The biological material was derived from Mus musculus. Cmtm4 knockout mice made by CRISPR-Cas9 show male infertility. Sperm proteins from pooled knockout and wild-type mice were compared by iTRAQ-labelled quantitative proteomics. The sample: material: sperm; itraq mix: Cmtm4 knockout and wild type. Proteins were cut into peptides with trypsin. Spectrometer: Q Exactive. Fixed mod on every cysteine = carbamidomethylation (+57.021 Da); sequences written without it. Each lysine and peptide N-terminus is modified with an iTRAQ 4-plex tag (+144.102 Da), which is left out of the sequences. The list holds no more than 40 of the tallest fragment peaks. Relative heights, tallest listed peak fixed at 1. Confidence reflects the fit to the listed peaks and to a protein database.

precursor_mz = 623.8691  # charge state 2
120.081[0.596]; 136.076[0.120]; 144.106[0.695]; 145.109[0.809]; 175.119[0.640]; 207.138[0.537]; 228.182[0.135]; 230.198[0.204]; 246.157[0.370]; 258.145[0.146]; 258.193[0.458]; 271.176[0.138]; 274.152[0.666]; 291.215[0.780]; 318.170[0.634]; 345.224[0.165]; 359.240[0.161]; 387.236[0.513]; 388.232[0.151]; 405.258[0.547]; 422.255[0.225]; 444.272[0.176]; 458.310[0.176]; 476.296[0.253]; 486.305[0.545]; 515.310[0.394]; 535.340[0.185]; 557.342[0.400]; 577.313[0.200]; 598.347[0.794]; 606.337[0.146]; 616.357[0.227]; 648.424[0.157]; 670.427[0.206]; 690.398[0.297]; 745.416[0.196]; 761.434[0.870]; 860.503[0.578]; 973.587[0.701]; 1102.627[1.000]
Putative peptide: ELVALMSAIR, probability 99%
Elemental formula: C52[13C]3H99N14[15N]O15S; Bonds covered: 7 of 9; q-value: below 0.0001; Source protein: Leukotriene A-4 hydrolase (Lta4h, P24527); Position in protein: 166-175; Neutral mass: 1245.724 Da
Peaks accounted for:
y1 +R	175.119
y3 +AI	359.240
y5 +MS	577.313
y6 +L	690.398
y7 +A	761.434
y8 +V	860.503
y9 +L	973.587
b1 +E	274.152
b2 +L	387.236
b3 +V	486.305
b4 +A	557.342
b5 +L	670.427
y2-17	271.176
a1	246.157
a3	458.310
tag ion	145.109